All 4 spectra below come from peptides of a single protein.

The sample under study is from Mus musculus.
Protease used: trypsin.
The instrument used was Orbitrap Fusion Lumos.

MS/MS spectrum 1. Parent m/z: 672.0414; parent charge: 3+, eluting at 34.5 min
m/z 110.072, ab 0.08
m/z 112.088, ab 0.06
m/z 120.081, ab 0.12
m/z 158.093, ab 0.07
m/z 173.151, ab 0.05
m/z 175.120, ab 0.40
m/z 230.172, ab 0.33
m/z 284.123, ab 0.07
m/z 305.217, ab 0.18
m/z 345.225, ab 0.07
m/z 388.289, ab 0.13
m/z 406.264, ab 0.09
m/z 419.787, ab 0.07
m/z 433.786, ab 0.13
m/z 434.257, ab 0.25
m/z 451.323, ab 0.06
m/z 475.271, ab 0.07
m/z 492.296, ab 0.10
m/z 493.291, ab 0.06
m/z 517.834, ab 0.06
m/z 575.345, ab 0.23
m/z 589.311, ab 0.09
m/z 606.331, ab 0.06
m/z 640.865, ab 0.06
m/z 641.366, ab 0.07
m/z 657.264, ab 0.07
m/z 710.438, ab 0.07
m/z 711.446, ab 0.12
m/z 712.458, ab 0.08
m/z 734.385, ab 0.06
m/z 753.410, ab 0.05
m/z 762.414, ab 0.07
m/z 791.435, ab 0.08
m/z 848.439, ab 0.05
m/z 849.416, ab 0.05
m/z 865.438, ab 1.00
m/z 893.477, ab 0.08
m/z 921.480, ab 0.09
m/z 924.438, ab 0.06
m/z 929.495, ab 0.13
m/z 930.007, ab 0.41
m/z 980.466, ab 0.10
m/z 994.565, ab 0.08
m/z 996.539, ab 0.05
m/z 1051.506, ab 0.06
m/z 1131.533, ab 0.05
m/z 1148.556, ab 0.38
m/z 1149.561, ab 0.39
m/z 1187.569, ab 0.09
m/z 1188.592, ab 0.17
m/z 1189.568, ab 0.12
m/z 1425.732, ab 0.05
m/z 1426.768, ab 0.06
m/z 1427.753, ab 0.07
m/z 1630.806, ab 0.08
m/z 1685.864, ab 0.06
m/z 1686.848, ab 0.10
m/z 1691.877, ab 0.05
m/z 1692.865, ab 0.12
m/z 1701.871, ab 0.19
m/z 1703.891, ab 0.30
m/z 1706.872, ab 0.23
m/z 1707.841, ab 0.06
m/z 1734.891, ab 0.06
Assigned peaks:
  175.120 y1 +R
  345.225 y3 +GL
  492.296 y4 +F
  606.331 y5 +N
  865.438 y7 +MQ
  980.466 y8 +D
  1051.506 y9 +A
  1148.556 y10 +P
  434.257 b1 +[TMTpro]-E
  433.786 b2++ +K[TMTpro]
  517.834 b4++ +PA
  575.345 b5++ +D
  640.865 b6++ +M
  158.093 y1-NH3
  475.271 y4-NH3
  589.311 y5-NH3
  1131.533 y10-NH3
  753.410 b8-NH3++
  406.264 a1
  284.123 internal PAD
  657.264 internal PADMQN
  112.088 imm R-NH3
  120.081 imm F
  305.217 cleaved tag
  641.366 b6++ M+1
  1149.561 y10 M+1
Interpretation: [TMTpro]-EK[TMTpro]PADMQNFGLR
Confidence: 99%

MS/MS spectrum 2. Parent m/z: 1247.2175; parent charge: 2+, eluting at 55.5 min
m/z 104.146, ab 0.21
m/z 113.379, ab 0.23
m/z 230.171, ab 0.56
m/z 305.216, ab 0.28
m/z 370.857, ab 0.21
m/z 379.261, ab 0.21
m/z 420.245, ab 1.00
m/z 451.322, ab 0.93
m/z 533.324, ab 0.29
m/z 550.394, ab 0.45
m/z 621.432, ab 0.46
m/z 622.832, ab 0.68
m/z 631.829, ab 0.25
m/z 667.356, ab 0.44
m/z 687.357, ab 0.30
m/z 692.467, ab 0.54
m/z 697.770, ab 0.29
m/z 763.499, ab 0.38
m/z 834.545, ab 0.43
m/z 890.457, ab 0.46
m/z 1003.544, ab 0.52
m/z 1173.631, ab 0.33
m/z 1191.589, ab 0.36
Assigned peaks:
  451.322 y1 +K[TMTpro]
  550.394 y2 +V
  621.432 y3 +A
  692.467 y4 +A
  763.499 y5 +A
  834.545 y6 +A
  420.245 b1 +[TMTpro]-D
  533.324 b2 +I
  890.457 b6
  1003.544 b7 +L
  1173.631 b9-H2O
  305.216 cleaved tag
Interpretation: [TMTpro]-DIGEGNLSTAAAAALAAAAVK[TMTpro]
Confidence: 99%

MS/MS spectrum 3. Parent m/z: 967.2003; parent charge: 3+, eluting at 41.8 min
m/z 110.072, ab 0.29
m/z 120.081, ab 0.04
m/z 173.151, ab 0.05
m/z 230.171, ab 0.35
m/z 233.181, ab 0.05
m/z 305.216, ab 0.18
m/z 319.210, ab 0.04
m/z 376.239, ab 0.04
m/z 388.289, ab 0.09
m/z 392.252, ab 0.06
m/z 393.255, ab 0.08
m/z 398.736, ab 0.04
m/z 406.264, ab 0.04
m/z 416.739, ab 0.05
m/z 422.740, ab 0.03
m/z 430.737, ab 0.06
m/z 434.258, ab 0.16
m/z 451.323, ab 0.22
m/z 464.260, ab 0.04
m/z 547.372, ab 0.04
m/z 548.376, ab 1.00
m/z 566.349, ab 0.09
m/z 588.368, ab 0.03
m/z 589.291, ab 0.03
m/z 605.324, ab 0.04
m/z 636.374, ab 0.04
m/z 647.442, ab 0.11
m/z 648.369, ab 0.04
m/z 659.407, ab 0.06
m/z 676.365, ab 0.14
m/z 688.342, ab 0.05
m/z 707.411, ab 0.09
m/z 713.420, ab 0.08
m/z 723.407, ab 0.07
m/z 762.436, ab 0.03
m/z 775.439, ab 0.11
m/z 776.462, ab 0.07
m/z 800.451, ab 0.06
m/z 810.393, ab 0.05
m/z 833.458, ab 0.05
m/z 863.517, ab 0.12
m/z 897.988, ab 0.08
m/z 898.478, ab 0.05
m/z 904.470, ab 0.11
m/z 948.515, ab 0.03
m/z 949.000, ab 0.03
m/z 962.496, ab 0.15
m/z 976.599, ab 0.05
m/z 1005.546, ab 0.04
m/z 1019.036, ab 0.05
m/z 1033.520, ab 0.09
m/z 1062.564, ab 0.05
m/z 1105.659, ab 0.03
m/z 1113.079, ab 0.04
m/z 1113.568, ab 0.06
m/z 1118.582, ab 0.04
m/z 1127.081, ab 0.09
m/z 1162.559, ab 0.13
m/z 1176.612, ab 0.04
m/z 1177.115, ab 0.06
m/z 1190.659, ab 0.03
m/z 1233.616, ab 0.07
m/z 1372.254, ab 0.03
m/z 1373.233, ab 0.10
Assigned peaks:
  451.323 y1 +K[TMTpro]
  548.376 y2 +P
  647.442 y3 +V
  863.517 y5 +SE
  976.599 y6 +I
  1105.659 y7 +E
  434.258 b1 +[TMTpro]-E
  605.324 b4 +GGG
  676.365 b5 +A
  775.439 b6 +V
  904.470 b7 +E
  1033.520 b8 +E
  1162.559 b9 +E
  1233.616 b10 +A
  833.458 b11++ +K[TMTpro]
  897.988 b12++ +E
  962.496 b13++ +E
  1019.036 b14++ +I
  1062.564 b15++ +S
  1127.081 b16++ +E
  1176.612 b17++ +V
  1118.582 b16-NH3++
  406.264 a1
  648.369 a5
  762.436 internal EEAK[TMTpro]
  305.216 cleaved tag
  1177.115 b17++ M+1
Interpretation: [TMTpro]-EGGGAVEEEAK[TMTpro]EEISEVPK[TMTpro]
Confidence: 99%

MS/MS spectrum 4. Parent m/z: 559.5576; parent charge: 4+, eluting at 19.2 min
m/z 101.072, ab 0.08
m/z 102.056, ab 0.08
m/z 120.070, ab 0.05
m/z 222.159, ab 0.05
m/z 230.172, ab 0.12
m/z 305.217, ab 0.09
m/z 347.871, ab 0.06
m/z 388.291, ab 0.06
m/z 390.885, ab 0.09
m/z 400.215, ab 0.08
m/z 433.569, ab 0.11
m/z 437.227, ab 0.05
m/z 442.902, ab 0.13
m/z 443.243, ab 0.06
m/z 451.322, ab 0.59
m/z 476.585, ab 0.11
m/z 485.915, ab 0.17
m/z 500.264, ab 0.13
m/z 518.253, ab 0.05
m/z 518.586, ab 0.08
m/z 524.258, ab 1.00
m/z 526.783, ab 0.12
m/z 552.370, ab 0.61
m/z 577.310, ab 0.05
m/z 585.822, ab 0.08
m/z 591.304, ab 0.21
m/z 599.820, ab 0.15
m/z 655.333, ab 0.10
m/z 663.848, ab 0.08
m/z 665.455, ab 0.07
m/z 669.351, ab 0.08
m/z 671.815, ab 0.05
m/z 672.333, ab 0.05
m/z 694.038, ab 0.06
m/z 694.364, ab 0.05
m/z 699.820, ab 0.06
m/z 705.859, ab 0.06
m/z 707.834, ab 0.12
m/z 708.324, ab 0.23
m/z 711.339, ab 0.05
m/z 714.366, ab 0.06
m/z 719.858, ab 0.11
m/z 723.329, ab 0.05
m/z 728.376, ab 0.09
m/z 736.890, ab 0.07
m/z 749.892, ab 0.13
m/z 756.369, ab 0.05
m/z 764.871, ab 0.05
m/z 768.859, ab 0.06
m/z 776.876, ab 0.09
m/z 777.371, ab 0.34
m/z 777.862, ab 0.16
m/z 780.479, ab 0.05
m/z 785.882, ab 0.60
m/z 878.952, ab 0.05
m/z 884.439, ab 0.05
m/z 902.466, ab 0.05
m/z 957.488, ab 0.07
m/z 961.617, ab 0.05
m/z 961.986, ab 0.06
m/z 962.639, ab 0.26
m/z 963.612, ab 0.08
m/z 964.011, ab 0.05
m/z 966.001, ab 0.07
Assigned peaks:
  451.322 y1 +K[TMTpro]
  552.370 y2 +T
  665.455 y3 +L
  780.479 y4 +D
  599.820 b7++
  400.215 b7+++
  663.848 b8++ +Q
  442.902 b8+++
  728.376 b9++ +E
  485.915 b9+++
  785.882 b10++ +D
  524.258 b10+++
  878.952 y12-H2O++
  526.783 b6-NH3++
  591.304 b7-NH3++
  655.333 b8-NH3++
  719.858 b9-NH3++
  776.876 b10-H2O++
  777.371 b10-NH3++
  884.439 b12-NH3++
  101.072 imm Q
  102.056 imm E
  305.217 cleaved tag
Interpretation: [TMTpro]-RGHREEEQEDLTK[TMTpro]
Confidence: 99%

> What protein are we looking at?
SWI/SNF complex subunit SMARCC2 (Smarcc2, Q6PDG5).

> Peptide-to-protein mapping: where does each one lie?
RGHREEEQEDLTK (329-341), EKPADMQNFGLR (567-578), EGGGAVEEEAKEEISEVPK (777-795), DIGEGNLSTAAAAALAAAAVK (852-872).

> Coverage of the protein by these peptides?
A total of 65 of 1213 residues (5%).